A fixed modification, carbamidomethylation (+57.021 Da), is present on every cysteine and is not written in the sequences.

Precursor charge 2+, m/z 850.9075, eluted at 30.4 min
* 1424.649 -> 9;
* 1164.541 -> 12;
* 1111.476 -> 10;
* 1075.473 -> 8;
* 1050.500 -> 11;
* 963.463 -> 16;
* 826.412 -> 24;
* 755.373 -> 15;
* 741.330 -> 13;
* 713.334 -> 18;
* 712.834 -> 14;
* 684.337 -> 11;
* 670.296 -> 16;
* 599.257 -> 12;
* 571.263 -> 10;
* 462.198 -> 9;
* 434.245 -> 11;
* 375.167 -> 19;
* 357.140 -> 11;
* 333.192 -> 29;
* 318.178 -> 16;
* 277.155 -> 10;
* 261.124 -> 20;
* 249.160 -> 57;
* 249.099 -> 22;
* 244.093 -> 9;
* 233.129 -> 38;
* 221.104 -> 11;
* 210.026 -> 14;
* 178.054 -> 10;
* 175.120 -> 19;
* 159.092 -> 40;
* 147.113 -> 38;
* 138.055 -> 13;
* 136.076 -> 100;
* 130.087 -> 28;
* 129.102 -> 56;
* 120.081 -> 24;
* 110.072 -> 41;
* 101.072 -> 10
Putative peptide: YLPYNSHAASYTWK
Probability: 0.99
Formula: C81H109N19O22; Taxon: Homo sapiens; Neutral mass: 1699.800 Da
Assignments:
* 110.07 = Imm-H
* 129.10 = y1-H2O
* 130.09 = y1-NH3
* 136.08 = Imm-Y
* 147.11 = y1
* 159.09 = Imm-W
* 233.13 = int(PY-CO)
* 249.16 = a2
* 261.12 = int(PY)
* 277.16 = b2
* 333.19 = y2
* 375.17 = int(PYN)
* 434.25 = y3
* 462.20 = int(PYNS)
* 599.26 = int(PYNSH)
* 670.30 = int(PYNSHA)
* 684.34 = y5
* 712.83 = y12++
* 713.33 = y12++ 13C
* 755.37 = y6
* 826.41 = y7
* 963.46 = y8
* 1050.50 = y9
* 1164.54 = y10
* 1424.65 = y12

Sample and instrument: Sample organism: Homo sapiens. Sample details: material: ejaculated spermatozoa. The digest was prepared with trypsin. Fragmentation | HCD.